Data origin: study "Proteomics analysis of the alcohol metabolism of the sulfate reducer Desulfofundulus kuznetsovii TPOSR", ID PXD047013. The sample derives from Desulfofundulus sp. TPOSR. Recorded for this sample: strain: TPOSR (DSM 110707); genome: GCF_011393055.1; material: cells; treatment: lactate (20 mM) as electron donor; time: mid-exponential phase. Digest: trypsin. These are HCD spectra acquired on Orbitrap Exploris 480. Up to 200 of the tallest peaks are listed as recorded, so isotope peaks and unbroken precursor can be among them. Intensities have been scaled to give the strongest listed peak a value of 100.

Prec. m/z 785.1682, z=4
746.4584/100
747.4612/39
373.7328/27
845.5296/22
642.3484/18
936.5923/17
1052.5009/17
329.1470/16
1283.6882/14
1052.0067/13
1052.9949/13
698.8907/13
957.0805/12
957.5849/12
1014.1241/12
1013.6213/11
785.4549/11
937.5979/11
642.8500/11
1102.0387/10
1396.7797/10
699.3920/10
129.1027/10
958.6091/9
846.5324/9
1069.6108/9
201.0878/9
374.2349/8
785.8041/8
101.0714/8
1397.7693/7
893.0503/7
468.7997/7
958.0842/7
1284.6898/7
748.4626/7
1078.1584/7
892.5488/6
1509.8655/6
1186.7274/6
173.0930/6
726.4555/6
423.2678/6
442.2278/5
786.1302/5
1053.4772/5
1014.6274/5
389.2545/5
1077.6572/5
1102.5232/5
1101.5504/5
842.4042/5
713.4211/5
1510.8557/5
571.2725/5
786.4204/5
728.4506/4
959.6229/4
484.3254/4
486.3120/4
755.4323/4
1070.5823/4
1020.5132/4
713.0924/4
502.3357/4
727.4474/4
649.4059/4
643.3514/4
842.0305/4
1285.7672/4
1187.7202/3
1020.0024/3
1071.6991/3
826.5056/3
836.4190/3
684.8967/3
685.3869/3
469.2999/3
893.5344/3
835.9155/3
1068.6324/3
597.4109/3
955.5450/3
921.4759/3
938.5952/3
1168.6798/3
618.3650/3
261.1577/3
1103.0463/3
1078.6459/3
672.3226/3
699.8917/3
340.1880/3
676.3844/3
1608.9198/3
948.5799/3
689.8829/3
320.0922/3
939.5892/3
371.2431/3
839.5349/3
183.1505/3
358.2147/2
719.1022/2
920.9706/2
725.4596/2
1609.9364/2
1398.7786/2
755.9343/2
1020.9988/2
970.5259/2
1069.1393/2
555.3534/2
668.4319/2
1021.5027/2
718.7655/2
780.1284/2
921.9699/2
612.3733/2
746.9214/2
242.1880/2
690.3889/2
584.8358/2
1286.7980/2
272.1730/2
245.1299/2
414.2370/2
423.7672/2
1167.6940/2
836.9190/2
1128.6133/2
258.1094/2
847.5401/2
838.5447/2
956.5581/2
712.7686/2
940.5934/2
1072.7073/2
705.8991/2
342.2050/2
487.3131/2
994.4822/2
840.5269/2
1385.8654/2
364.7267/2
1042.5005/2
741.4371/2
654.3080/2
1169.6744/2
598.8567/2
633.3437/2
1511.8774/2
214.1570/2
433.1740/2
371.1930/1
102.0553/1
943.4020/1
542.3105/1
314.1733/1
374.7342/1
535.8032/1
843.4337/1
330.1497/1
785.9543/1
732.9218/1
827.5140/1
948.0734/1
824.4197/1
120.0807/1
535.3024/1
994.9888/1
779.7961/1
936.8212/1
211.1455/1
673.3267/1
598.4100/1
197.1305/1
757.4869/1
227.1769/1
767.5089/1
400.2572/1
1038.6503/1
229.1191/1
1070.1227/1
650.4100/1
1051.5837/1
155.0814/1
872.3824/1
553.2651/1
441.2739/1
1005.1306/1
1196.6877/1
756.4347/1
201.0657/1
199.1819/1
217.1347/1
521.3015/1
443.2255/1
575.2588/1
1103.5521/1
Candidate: GAERVD[Methyl]DDAVLMREVLGM[Oxidation]DVPLELIVPR
Assignment confidence: less likely
Alternative assignments: GAERVDD[Methyl]DAVLMREVLGM[Oxidation]DVPLELIVPR - less likely; GAERVDDD[Methyl]AVLMREVLGM[Oxidation]DVPLELIVPR - less likely
Interpreted peaks (best match): 101.07 = a2 | 102.06 = Imm-E | 258.11 = b3 | 272.17 = y2 | 371.24 = y3 | 468.80 = y8²⁺ | 469.30 = y8²⁺ 13C | 484.33 = y4 | 597.41 = y5 | 598.41 = y5 13C | 726.46 = y6 | 835.92 = b15²⁺ | 836.42 = b15²⁺ 13C | 836.92 = b15²⁺ 13C2 | 839.53 = y7 | 872.38 = b8 | 920.97 = b17²⁺ | 921.48 = b17²⁺ 13C | 921.97 = b17²⁺ 13C2 | 936.59 = y8 | 937.60 = y8 13C | 938.60 = y8 13C2 | 994.48 = b18²⁺ | 994.99 = b18²⁺ 13C | 1052.01 = b19²⁺ | 1052.50 = b19²⁺ 13C | 1052.99 = b19²⁺ 13C2